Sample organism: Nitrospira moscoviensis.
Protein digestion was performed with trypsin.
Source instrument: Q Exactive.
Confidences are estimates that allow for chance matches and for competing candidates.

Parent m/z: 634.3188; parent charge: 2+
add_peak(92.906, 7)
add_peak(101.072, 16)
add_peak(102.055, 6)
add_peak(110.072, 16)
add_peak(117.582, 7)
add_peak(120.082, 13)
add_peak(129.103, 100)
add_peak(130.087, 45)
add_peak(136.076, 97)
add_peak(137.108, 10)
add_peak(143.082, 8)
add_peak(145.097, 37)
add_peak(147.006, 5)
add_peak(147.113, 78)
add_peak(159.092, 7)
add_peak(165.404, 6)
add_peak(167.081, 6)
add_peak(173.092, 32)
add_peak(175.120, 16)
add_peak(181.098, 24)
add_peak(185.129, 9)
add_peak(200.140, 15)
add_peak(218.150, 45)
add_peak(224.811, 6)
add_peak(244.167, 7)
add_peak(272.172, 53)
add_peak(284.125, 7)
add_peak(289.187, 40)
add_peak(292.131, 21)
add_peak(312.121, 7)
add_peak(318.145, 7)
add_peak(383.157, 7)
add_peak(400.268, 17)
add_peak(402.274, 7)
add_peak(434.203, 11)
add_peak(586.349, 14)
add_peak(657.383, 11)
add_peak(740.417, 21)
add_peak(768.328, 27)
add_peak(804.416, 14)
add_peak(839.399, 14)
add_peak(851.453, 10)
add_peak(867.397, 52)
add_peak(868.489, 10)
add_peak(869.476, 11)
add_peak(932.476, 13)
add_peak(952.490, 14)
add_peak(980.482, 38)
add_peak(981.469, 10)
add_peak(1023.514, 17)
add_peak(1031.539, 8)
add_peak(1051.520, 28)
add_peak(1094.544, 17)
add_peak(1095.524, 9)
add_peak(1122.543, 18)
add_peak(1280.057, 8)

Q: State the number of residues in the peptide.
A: It has 10 residues.

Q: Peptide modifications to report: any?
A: Yes, this peptide carries oxidation on M5.

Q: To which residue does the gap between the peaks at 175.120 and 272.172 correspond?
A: Gap 97.052: proline (P), residue mass 97.053.

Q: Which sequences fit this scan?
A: TAYQM[Oxidation]AWKPR
Confidence: high
Competing matches: nothing close

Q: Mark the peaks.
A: [(101.072, "imm. Q"), (136.076, "imm. Y"), (145.097, "a2"), (159.092, "imm. W"), (173.092, "b2"), (175.120, "y1"), (272.172, "y2"), (318.145, "b3-H2O"), (400.268, "y3"), (586.349, "y4"), (657.383, "y5"), (740.417, "y6-CH4SO"), (804.416, "y6"), (932.476, "y7"), (1031.539, "y8-CH4SO"), (1095.524, "y8")]

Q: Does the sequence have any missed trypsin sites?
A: No.

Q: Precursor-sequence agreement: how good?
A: Using the theoretical m/z of 634.3162, one obtains an error of +4.0 ppm.

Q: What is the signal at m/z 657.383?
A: Assignment for m/z 657.383: y5, i.e. the last 5 residues (AWKPR), charge 1+.